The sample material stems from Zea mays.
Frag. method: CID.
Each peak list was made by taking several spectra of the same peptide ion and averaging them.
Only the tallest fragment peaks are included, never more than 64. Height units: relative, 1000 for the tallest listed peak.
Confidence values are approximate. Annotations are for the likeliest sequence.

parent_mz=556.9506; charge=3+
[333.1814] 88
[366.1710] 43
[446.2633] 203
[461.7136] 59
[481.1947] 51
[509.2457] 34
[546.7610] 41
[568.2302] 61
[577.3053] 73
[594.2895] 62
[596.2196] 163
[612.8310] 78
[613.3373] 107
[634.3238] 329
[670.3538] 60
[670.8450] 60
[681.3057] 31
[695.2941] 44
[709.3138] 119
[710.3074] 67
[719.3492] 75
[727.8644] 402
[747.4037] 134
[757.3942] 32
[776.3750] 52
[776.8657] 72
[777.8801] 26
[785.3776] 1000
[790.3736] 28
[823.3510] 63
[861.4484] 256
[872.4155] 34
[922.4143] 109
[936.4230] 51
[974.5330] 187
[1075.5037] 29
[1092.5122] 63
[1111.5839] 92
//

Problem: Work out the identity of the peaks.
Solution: 785.3776 is y14++ | 727.8644 is y13++ | 634.3238 is y6 | 861.4484 is y8 | 446.2633 is y4 | 974.5330 is y9 | 747.4037 is y7 | 922.4143 is b8 | 613.3373 is y11++ isotope | 1111.5839 is y10 | 333.1814 is y3 | 612.8310 is y11++ | 719.3492 is y13-NH3++ | 577.3053 is y5 | 776.8657 is y14-NH3++ | 1092.5122 is b10 | 670.3538 is y12++ | 670.8450 is y12++ isotope | 461.7136 is b8++ | 776.3750 is y14-H2O++ | 481.1947 is internal-DDIH | 695.2941 is b6 | 366.1710 is internal-DIH | 546.7610 is b10++ | 509.2457 is b9-H2O++ | 1075.5037 is b10-NH3 | 790.3736 is b7-H2O

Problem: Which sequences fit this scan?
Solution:
1. VDDDIHLNLGMLASR - 99%

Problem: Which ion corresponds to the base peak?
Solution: The identity of the m/z 785.3776 peak is y14++: the last 14 residues (DDDIHLNLGMLASR), charge 2+.